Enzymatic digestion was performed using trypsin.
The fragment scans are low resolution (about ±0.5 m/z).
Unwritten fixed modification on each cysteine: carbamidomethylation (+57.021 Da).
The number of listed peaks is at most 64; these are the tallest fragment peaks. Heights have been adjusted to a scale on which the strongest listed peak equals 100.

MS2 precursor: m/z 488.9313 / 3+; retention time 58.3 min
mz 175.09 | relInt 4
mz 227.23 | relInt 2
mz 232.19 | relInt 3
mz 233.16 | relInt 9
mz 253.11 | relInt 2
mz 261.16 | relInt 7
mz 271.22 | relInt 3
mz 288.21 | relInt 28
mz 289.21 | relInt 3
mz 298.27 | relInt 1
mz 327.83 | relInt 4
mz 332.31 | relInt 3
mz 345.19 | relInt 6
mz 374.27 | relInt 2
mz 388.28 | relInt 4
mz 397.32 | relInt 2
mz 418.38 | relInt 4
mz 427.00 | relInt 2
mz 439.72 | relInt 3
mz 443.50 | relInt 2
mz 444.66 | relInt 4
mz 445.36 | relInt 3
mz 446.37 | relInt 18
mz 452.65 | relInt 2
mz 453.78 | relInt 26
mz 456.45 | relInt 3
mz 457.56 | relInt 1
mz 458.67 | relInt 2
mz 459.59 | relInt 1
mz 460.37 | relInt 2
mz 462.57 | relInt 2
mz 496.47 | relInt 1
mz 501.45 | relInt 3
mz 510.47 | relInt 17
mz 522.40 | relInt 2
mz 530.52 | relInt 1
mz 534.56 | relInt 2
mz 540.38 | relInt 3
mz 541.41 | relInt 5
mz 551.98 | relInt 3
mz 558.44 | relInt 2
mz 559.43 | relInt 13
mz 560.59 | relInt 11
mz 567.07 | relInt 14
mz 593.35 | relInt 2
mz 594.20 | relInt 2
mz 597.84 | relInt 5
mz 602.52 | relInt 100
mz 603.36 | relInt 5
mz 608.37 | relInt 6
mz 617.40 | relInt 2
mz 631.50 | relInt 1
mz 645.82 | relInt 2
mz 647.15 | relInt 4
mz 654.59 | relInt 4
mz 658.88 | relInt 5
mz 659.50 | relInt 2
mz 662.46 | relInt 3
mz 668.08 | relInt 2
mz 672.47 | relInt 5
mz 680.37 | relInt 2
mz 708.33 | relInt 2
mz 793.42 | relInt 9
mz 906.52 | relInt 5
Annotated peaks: 175.09 y1; 232.19 y2; 288.21 b6-18^2+; 345.19 y3; 397.32 b8^2+; 446.37 y4; 453.78 b9^2+; 510.47 b10^2+; 522.40 b5; 541.41 y5-18; 559.43 y5; 593.35 b6; 617.40 b12^2+; 645.82 b13^2+; 654.59 y6-18; 672.47 y6; 680.37 b7; 793.42 b8; 906.52 b9
Candidate: DHPGDASLLLTLGR [very strong]
Modified residues: none | Cleavages seen: 9 of 13 | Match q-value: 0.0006 | Precursor neutral mass: 1463.772 Da